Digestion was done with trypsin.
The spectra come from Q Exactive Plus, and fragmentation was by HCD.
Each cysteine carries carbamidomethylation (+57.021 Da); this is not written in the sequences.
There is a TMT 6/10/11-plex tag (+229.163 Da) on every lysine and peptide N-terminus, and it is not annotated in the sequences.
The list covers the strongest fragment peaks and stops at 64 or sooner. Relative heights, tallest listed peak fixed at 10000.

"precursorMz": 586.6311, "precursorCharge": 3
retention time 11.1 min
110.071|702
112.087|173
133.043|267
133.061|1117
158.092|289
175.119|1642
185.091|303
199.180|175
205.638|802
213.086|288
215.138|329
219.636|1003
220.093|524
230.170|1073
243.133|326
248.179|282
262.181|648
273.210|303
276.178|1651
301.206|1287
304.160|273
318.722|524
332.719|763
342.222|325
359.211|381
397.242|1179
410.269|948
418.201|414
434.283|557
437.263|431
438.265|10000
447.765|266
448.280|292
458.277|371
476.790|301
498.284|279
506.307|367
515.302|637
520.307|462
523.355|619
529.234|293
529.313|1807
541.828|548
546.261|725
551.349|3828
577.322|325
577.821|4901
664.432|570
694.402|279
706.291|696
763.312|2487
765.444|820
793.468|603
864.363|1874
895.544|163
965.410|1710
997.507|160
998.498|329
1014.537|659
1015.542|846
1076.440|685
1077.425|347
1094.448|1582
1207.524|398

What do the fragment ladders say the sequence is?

For precursor m/z 586.6311 and charge 3+: neutral mass 1756.871 Da.

y ions read from the C-terminal end; the starting point is water plus a proton (19.018):
y1 175.119: +156.101 = R
y2 304.160: +129.041 = E
y3 418.201: +114.041 = N
y4 546.261: +128.060 = Q
y5 706.291: +160.030 = C(+57.02)
y6 763.312: +57.021 = G
y7 864.363: +101.051 = T
y8 965.410: +101.047 = T
y9 1094.448: +129.038 = E
y10 1207.524: +113.076 = L/I
Taking the last y ion from MH+ leaves 550.35 = a gap of unknown composition

b ions, from the N-terminus, starting at a proton (1.007):
b1 301.206: +300.199 = A with the terminal +229.16
b2 438.265: +137.059 = H
b3 551.349: +113.084 = L/I
b4 664.432: +113.083 = L/I
b5 793.468: +129.036 = E

Answer: the peptide is AHILETTGCQNER, with calculated mass 1756.873 Da. Caveat: nothing in these steps tells L from I.

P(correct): 99%
Peak annotations: 110.071 is imm. H | 112.087 is imm. R-NH3 | 133.043 is imm. C(cam) | 158.092 is y1-NH3+ | 175.119 is y1+ | 215.138 is int(LE-CO) | 219.636 is b2++ | 230.170 is intact tag | 243.133 is int(LE) | 273.210 is a1+ | 276.178 is b3++ | 301.206 is b1+ | 304.160 is y2+ | 332.719 is b4++ | 397.242 is b5++ | 410.269 is a2+ | 418.201 is y3+ | 438.265 is b2+ | 447.765 is b6++ | 498.284 is b7++ | 523.355 is a3+ | 529.234 is y4-NH3+ | 546.261 is y4+ | 551.349 is b3+ | 664.432 is b4+ | 706.291 is y5+ | 763.312 is y6+ | 793.468 is b5+ | 864.363 is y7+ | 965.410 is y8+ | 1076.440 is y9-H2O+ | 1077.425 is y9-NH3+ | 1094.448 is y9+ | 1207.524 is y10+